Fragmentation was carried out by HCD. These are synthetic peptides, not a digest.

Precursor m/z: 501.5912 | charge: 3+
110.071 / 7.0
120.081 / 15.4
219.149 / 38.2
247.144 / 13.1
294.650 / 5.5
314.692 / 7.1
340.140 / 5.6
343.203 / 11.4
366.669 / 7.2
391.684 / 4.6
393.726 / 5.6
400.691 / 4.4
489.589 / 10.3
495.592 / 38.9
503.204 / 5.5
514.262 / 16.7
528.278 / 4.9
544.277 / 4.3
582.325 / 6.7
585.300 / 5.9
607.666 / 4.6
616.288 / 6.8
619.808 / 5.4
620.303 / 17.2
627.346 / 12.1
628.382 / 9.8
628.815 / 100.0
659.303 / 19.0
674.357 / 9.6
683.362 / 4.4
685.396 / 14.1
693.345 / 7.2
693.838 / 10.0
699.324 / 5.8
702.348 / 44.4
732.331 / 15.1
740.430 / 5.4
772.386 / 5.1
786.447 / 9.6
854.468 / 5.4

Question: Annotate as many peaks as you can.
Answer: [(514.262, "y4"), (627.346, "y5 +I"), (740.430, "y6 +L"), (854.468, "y7 +N"), (528.278, "y9(2+) +NS"), (585.300, "y10(2+) +N"), (628.815, "y11(2+) +S"), (702.348, "y12(2+) +F"), (247.144, "b2 +VF"), (619.808, "y11-18(2+)"), (620.303, "y11-17(2+)"), (693.345, "y12-18(2+)"), (693.838, "y12-17(2+)"), (219.149, "a2"), (495.592, "p-18(3+)"), (110.071, "immonium H"), (120.081, "immonium F")]

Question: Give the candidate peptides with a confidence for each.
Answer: VFSNNSNLITHEK (prob. 99%)
Further peaks fit a co-eluting peptide: KPYNNDIDYYAK, 3+, precursor 501.91. Ions: y4 544.277, y5 659.303, b6 732.331, y6 772.386